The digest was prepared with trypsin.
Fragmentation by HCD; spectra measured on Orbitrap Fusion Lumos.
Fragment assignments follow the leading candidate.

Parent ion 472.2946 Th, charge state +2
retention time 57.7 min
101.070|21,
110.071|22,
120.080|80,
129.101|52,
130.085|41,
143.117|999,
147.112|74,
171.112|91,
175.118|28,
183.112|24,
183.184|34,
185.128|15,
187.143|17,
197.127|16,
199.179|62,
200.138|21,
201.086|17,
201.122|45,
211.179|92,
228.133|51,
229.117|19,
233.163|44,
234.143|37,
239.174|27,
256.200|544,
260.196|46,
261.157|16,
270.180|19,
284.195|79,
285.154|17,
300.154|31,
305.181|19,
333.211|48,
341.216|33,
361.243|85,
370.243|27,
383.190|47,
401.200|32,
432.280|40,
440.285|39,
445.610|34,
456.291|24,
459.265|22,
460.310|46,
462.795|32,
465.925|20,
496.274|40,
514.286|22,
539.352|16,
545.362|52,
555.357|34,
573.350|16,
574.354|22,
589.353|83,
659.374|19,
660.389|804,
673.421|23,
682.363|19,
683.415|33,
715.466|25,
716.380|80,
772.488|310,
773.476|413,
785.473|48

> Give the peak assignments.
ion	m/z
y1	147.112
y2	260.196
y3	361.243
y4	460.310
y5	589.353
y6	660.389
y7	773.476
b1	171.112
b2	284.195
y1-H2O	129.101
y1-NH3	130.085
a1	143.117
a2	256.200
VT-H2O internal	183.112
LA internal	185.128
AE internal	201.086
VT internal	201.122
EV internal	229.117
AEV internal	300.154
AEVT internal	401.200

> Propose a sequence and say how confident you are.
1. (+57.02)-LLAEVTLK: 85%

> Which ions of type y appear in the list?
y1, y2, y3, y4, y5, y6 and y7.

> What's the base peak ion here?
The peak at m/z 143.117 comes from a1, that is, the first residue (L), charge 1+, minus CO.

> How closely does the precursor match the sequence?
That is an error of -0.4 ppm, since the calculated m/z is 472.2948.